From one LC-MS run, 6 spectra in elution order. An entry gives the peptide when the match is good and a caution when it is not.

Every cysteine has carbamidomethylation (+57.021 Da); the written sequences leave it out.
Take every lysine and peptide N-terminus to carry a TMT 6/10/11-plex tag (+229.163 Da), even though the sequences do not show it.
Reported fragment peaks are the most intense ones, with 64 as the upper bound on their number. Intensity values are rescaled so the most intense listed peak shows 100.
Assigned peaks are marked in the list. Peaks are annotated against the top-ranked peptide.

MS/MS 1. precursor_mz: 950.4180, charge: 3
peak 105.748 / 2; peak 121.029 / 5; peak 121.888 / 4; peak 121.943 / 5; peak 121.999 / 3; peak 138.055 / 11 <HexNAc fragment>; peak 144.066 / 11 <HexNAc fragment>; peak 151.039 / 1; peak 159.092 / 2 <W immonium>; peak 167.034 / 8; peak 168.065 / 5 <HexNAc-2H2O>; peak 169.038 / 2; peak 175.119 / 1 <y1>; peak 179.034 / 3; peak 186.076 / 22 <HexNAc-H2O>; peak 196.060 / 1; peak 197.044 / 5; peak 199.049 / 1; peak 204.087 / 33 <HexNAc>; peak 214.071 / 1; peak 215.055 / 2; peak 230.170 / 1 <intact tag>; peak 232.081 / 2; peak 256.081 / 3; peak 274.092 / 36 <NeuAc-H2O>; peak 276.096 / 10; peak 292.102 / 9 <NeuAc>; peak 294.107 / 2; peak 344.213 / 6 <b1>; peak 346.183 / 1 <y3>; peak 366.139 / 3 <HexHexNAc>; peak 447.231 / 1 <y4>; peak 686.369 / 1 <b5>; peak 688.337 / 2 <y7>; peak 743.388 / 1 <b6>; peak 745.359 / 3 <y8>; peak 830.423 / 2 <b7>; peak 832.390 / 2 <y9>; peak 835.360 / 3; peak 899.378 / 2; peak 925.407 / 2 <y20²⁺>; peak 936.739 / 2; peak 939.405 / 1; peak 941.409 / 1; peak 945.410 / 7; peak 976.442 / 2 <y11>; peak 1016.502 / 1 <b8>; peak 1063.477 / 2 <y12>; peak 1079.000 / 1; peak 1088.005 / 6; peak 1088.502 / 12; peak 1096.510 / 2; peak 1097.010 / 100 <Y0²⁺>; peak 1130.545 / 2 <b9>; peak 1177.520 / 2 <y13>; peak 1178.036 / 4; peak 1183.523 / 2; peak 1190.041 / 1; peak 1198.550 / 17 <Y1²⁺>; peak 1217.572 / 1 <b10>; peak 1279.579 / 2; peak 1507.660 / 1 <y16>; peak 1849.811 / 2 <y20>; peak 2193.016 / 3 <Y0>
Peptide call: NPSSAGSWNSGSSGPGSTGNR with O-linked sugar of composition HexNAc1Hex1NeuAc1 (+656.228 Da); the site is not settled - 0.90
Measured neutral mass: 2848.232 Da

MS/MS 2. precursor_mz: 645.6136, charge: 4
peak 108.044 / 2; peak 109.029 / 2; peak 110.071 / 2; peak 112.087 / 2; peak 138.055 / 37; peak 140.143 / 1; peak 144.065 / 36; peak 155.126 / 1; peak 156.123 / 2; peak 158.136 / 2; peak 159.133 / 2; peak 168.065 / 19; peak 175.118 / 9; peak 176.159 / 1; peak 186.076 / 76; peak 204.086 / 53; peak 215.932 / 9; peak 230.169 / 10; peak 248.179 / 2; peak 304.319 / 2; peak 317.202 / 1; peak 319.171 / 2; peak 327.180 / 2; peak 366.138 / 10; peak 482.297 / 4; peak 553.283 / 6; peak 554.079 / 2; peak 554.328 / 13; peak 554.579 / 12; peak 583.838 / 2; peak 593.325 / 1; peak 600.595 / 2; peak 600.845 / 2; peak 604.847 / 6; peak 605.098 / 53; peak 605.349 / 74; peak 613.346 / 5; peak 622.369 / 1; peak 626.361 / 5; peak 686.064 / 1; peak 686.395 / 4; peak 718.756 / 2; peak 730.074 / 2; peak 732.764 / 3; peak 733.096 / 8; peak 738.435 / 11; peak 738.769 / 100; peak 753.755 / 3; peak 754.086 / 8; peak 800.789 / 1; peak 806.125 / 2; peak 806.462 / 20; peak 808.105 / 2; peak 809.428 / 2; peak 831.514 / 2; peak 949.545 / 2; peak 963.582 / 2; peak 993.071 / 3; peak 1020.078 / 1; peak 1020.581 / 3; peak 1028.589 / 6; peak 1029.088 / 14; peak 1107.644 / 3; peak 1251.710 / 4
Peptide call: not identified
Measured neutral mass: 2578.425 Da

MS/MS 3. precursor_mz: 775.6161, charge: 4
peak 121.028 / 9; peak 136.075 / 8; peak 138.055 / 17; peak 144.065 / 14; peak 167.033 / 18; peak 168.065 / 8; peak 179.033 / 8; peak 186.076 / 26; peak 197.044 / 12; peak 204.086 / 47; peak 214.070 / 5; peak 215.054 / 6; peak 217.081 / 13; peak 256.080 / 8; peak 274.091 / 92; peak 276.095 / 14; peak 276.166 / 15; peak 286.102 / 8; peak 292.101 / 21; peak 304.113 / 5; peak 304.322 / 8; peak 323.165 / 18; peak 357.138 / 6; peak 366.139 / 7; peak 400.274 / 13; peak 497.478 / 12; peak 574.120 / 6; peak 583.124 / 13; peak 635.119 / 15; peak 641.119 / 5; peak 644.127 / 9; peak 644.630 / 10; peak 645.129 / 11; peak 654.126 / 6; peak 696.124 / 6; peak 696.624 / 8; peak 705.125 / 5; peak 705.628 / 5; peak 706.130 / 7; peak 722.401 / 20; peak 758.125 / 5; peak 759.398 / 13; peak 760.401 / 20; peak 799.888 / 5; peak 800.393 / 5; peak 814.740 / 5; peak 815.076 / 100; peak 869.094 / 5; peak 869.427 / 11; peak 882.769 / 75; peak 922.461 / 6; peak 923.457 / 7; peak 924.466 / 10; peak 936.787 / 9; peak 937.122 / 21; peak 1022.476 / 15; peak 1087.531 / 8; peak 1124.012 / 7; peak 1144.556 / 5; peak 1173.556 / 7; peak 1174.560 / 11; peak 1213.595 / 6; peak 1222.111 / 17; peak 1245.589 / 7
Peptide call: unassigned
Measured neutral mass: 3098.435 Da

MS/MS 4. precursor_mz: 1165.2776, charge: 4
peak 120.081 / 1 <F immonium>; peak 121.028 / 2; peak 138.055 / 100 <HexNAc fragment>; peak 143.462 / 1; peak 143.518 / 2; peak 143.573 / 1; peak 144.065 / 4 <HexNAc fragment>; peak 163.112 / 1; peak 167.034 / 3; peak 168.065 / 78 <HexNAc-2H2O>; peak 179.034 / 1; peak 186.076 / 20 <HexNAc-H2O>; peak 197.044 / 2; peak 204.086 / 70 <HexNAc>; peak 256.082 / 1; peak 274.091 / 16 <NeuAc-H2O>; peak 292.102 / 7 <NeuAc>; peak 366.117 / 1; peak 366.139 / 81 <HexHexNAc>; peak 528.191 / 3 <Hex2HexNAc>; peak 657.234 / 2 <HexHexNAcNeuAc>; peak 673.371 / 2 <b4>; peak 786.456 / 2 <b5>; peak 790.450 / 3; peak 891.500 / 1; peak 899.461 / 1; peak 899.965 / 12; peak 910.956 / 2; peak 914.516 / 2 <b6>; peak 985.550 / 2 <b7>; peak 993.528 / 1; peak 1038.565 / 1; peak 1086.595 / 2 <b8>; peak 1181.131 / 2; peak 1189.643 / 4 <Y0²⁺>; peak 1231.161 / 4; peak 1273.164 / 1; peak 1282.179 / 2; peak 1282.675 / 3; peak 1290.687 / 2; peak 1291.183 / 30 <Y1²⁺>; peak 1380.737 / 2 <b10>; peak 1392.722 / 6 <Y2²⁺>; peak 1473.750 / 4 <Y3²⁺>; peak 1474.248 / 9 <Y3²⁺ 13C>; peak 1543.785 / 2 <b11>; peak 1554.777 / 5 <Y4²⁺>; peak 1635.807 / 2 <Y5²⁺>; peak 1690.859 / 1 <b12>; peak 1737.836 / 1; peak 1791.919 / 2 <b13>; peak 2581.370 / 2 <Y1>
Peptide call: SVQEIQATFFYFTPN[Glycan:HexNAc5Hex6NeuAc1]K isolated at M+1 - 0.90
Mods: an N-glycan of composition HexNAc5Hex6NeuAc1 on N15
Measured neutral mass: 4657.081 Da (M+1 peak)

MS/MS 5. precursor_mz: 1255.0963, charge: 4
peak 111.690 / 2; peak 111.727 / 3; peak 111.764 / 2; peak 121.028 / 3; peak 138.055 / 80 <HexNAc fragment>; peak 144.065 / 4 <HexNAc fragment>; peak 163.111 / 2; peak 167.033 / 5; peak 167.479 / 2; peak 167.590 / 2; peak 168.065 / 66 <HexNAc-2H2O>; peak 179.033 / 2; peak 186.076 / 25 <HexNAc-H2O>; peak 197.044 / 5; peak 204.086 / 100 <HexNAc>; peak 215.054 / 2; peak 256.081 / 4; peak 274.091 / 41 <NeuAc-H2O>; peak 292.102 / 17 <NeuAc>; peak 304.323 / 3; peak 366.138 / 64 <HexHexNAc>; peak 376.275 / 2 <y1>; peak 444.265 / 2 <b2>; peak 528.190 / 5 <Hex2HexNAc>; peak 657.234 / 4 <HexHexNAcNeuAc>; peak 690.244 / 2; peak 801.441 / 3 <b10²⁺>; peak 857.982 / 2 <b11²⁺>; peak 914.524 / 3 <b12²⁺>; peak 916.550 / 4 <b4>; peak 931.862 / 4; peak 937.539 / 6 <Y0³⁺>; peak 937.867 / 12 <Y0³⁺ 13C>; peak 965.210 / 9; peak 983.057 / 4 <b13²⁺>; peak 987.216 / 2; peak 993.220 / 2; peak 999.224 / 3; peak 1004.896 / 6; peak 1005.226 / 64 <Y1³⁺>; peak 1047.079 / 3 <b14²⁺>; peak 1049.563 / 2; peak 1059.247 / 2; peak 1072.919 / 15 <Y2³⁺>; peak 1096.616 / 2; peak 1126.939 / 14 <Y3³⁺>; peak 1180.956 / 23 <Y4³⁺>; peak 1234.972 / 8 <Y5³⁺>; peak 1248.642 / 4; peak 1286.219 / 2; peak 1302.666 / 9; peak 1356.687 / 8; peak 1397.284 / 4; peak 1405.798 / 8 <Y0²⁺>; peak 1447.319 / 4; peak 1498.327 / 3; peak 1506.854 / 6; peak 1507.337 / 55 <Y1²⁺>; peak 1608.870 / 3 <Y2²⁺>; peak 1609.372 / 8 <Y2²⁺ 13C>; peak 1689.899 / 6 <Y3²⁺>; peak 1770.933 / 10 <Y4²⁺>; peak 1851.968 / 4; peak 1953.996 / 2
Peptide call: VDKDLQSLEDILHQVEN[Glycan:HexNAc4Hex5NeuAc2]K isolated at M+2 - 0.90
Mods: an N-glycan of composition HexNAc4Hex5NeuAc2 on N17
Measured neutral mass: 5016.356 Da (M+2 peak)

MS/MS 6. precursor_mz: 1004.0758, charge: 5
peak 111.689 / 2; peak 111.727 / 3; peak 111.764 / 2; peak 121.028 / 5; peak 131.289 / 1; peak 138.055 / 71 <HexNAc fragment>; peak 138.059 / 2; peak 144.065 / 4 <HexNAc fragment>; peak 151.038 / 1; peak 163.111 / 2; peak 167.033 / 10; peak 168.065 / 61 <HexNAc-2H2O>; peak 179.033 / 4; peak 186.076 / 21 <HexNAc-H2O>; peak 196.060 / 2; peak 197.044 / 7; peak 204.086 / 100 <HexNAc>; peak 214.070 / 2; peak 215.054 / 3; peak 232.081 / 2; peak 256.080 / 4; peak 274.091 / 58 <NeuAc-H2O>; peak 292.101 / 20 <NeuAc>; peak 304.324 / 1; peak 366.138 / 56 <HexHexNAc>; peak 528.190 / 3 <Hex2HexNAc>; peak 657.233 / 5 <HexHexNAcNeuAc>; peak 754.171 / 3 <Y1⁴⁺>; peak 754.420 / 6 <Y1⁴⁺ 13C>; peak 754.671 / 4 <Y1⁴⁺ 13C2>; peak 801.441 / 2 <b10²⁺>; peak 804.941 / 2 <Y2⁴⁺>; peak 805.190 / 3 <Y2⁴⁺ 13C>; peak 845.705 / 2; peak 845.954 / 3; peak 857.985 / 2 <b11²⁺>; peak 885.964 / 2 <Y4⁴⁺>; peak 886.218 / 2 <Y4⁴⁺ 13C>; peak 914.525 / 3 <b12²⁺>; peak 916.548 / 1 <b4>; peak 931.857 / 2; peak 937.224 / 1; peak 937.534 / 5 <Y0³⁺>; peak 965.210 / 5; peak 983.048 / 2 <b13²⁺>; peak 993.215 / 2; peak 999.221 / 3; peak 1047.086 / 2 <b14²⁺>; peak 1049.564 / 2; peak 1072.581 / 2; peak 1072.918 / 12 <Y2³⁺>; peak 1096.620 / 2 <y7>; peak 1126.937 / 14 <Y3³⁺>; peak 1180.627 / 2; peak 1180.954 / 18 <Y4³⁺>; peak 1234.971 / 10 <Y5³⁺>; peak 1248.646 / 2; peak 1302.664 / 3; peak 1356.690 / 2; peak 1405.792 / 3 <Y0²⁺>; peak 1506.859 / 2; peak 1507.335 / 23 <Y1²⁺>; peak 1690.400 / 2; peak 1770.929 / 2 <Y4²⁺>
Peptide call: VDKDLQSLEDILHQVEN[Glycan:HexNAc4Hex5NeuAc2]K isolated at M+1 - 0.90
Mods: an N-glycan of composition HexNAc4Hex5NeuAc2 on N17
Measured neutral mass: 5015.343 Da (M+1 peak)

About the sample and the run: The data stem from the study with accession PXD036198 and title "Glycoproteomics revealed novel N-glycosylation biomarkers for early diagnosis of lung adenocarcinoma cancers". Organism(s): Homo sapiens. Conditions of this sample: material: blood plasma; extract: HILIC-enriched N-glycopeptides, deglycosylated with PNGase F; mixed groups: stage I lung adenocarcinoma and healthy controls. The digestion used trypsin. Fragmentation by HCD; spectra measured on Q Exactive HF.